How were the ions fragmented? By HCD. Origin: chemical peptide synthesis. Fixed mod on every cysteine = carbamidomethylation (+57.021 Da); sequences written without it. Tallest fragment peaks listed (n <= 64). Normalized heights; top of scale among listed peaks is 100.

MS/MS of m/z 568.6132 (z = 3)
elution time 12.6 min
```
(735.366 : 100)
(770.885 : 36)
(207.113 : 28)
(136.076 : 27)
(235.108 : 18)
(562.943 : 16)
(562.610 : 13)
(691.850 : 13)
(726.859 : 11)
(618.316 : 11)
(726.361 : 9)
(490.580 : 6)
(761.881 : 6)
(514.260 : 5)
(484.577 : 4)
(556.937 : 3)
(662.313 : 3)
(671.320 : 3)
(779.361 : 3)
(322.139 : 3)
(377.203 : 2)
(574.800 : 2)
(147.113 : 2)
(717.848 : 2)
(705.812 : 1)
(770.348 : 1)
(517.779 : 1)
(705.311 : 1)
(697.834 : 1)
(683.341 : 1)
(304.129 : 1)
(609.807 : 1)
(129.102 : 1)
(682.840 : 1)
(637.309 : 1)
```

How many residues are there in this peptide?
Number of residues: 14.

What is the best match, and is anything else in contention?
YASFSNHQRVHTEK
Confidence: 0.99

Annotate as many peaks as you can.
[(129.10, "y1-H2O"), (136.08, "imm. Y"), (147.11, "y1"), (207.11, "a2"), (235.11, "b2"), (304.13, "b3-H2O"), (322.14, "b3"), (377.20, "y3"), (490.58, "y12 3+"), (514.26, "y4"), (517.78, "y8 2+"), (562.61, "precursor-H2O 3+"), (562.94, "precursor-NH3 3+"), (574.80, "y9 2+"), (609.81, "y10-NH3 2+"), (618.32, "y10 2+"), (682.84, "y11-H2O 2+"), (683.34, "y11-NH3 2+"), (691.85, "y11 2+"), (726.36, "y12-H2O 2+"), (726.86, "y12-NH3 2+"), (735.37, "y12 2+"), (761.88, "y13-H2O 2+"), (770.89, "y13 2+"), (779.36, "b13 2+")]